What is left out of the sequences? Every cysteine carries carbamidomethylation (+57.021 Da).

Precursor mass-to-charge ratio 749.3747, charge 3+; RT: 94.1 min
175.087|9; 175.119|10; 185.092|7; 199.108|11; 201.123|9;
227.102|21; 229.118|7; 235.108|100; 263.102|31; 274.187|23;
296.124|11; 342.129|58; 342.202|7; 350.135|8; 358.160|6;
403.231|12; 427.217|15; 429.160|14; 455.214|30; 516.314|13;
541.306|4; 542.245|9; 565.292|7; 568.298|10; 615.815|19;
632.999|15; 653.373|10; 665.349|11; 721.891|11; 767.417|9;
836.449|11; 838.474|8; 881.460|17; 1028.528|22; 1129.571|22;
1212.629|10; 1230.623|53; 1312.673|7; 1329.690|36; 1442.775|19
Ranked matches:
- DFSPEDIIVTTFNNHIEVR: 99%
Mass error: +0.3 ppm
Bonds covered: 14 of 18
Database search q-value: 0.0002
Order taken from the database: D1-F2, P4-I7
Annotated peaks: 175.119: y1, 274.187: y2, 403.231: y3, 516.314: y4, 653.373: y5, 767.417: y6, 881.460: y7, 1028.528: y8, 1129.571: y9, 565.292: y9++, 1230.623: y10, 615.815: y10++, 1329.690: y11, 665.349: y11++, 1442.775: y12, 721.891: y12++, 632.999: y16+++, 263.102: b2, 350.135: b3, 1312.673: y11-NH3, 235.108: a2, 185.092: int. SP, 199.108: int. PE-CO, 201.123: int. VT, 227.102: int. PE, 229.118: int. DI, 342.129: int. PED, 342.202: int. DII, 358.160: int. EDI, 429.160: int. SPED, 455.214: int. PEDI, 568.298: int. PEDII

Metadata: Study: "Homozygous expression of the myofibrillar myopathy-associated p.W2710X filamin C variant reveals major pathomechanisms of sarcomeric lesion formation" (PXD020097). The sample material stems from Mus musculus. Experimental condition: material: soleus muscle fiber sarcoplasm, laser-microdissected; extract: tryptic digest. Digestion was done with trypsin. Run on Q Exactive.